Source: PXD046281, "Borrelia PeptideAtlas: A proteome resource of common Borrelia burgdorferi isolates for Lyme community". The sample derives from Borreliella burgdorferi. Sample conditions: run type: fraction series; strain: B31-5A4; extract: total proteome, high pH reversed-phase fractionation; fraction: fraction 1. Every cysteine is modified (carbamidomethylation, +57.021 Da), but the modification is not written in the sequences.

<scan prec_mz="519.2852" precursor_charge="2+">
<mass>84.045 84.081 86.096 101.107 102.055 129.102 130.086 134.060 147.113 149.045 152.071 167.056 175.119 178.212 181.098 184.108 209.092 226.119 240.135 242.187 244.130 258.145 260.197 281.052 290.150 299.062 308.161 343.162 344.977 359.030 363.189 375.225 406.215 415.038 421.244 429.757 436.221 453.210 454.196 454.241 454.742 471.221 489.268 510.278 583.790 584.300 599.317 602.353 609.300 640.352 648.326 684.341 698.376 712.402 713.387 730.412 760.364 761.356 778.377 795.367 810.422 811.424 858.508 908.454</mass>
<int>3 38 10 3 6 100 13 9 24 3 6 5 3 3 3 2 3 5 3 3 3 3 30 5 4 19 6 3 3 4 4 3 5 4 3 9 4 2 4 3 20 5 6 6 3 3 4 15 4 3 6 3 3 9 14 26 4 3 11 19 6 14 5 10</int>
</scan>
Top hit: KKYENN(deam)LK, 98%
Modifications: deamidation on N6 | Chemical formula: C46H76N12O15 | Monoisotopic mass: 1036.5553 Da | Error: +0.5 ppm | Observed mass: 1036.556 Da | Order not fixed by the main ion series: K1-E4
Peaks accounted for:
84.045  E-18 immonium
84.081  K-17 immonium
86.096  L/I immonium
101.107  a1
102.055  E immonium
129.102  y1-18
130.086  y1-17
147.113  y1
242.187  y2-18
260.197  y2
375.225  y3
489.268  y4
510.278  precursor-18^2
760.364  b6-18
761.356  b6-17
778.377  b6